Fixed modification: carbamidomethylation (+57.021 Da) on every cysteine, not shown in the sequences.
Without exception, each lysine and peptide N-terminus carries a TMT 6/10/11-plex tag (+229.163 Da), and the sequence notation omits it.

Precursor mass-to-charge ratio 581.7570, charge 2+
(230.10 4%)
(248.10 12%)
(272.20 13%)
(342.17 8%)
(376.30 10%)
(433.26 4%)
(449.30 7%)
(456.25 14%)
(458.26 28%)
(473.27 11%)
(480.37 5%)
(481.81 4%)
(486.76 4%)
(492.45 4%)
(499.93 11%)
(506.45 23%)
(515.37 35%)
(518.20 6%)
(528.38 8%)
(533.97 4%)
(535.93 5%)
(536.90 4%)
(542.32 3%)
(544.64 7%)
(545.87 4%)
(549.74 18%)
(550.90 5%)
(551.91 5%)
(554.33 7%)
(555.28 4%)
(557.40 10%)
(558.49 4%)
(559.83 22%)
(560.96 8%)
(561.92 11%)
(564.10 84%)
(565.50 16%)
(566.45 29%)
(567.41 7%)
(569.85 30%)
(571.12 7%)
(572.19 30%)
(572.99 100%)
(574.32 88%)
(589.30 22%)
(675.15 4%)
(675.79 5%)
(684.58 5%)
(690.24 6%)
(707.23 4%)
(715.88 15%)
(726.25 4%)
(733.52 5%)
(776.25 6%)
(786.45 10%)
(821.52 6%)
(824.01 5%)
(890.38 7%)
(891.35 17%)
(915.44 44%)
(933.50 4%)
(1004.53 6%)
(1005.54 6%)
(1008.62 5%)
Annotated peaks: y2 +ND at 248.10 | y5 +PDE at 589.30 | y6 +T at 690.24 | b2 +DQ at 473.27 | b3 +T at 574.32 | b5 +PD at 786.45 | b6 +E at 915.44 | y2-18 at 230.10 | y5-18 at 571.12 | b2-17 at 456.25 | b3-17 at 557.40 | precursor-18^2+ at 572.99 | b3-17 isotope at 558.49
Candidate sequences:
1. DQTPDEND (confidence 0.99)
Elemental formula: C43[13C]4H72N11[15N]O22; Calculated monoisotopic mass: 1161.4989 Da; Precursor error: +0.5 ppm; Cleavages seen: 4 of 7; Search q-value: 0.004; Termini: one end was not made by the enzyme

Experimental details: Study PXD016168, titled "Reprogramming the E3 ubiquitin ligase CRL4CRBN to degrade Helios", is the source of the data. Species sampled: Homo sapiens. Conditions of this sample: run type: fraction series; strain: Jurkat; material: cells; health: T-cell acute lymphoblastic leukemia cell line; time: 4 hours; tmt channels: vehicle (DMSO) x3, ALV1 1 µM, ALV2 1 µM; fraction: 23. Proteins were cut into peptides with trypsin. Spectra were acquired by CID fragmentation; the instrument was Orbitrap Fusion Lumos. Fragment tolerance: 0.5 m/z.